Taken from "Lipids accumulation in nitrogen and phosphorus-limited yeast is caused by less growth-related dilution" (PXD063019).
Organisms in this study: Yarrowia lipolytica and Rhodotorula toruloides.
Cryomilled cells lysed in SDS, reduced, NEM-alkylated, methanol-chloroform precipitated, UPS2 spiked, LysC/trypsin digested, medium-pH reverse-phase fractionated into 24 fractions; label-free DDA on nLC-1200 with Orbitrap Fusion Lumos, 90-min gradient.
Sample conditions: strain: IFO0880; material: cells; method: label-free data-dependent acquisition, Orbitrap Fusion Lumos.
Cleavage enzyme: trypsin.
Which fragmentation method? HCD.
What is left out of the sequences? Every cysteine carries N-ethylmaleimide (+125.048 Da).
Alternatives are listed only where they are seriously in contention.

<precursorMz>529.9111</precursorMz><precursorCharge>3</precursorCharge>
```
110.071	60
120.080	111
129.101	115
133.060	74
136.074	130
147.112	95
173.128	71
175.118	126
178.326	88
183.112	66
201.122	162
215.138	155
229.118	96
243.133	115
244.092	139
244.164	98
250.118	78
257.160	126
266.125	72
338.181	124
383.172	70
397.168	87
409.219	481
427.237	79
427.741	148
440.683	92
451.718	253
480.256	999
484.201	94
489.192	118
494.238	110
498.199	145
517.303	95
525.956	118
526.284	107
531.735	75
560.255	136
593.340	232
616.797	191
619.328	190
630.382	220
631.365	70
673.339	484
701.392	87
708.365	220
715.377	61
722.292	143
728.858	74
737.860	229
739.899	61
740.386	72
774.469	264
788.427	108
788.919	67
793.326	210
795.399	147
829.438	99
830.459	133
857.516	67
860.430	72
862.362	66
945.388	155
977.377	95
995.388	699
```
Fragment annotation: [(175.118, "y1 +R"), (338.181, "y2 +Y"), (409.219, "y3 +A"), (480.256, "y4 +A"), (593.340, "y5 +L"), (708.365, "y6 +D"), (795.399, "y7 +S"), (266.125, "b3 +AGH"), (494.238, "b5 +VE"), (722.292, "b6 +C"), (793.326, "b7 +A"), (397.168, "b7^2"), (440.683, "b8^2 +S"), (995.388, "b9 +D"), (498.199, "b9^2"), (977.377, "b9-H2O"), (489.192, "b9-H2O^2"), (201.122, "internal VE-CO"), (229.118, "internal VE"), (110.071, "imm H"), (136.074, "imm Y")]
Peptide call: AGHVECASDLAAYR (prob. 99%)
Measured neutral mass: 1586.711 Da | Order not shown by the fragments: A1-H3, V4-E5